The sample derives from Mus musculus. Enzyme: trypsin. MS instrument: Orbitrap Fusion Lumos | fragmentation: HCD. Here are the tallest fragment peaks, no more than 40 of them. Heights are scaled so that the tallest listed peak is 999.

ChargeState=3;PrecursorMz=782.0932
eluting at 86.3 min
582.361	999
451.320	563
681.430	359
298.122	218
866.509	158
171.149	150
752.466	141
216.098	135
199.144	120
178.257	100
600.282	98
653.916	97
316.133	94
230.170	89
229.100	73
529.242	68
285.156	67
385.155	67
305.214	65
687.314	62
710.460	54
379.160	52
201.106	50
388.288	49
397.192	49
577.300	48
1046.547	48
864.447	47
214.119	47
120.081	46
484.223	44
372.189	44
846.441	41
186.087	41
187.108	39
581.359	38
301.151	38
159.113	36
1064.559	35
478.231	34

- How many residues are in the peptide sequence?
  Residues: 19.

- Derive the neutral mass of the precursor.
  Neutral mass = 3 × (m/z − 1.00728) = 2343.258 Da.

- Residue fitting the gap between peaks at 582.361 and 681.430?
  Observed difference: 99.069. Matching residue: valine (V). Residue mass: 99.068.

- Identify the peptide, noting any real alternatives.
  VVSQYSSLLSPMSVNAVMK[+304.2071]
Conf.: very high

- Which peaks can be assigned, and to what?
  - 582.361: y_2
- 451.320: y_1
- 681.430: y_3
- 298.122: internal SPM-18
- 866.509: y_5
- 171.149: a_2
- 752.466: y_4
- 216.098: internal SQ
- 199.144: b_2
- 600.282: internal PMSVNA
- 316.133: internal SPM
- 229.100: internal PM
- 529.242: internal PMSVN
- 285.156: internal VNA
- 305.214: whole tag
- 379.160: internal SQY
- 201.106: internal PM-28
- 577.300: b_5
- 1046.547: b_10-18
- 864.447: b_8
- 214.119: internal VN
- 372.189: internal SVNA
- 846.441: b_8-18
- 186.087: internal NA
- 187.108: internal VS
- 301.151: internal SVN
- 159.113: internal VS-28
- 1064.559: b_10
- 478.231: internal VSQY

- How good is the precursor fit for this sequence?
  The computed m/z is 782.0907; the error is therefore +3.2 ppm.

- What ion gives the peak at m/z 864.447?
  The peak at m/z 864.447 is b_8: the first 8 residues (VVSQYSSL), charge 1+.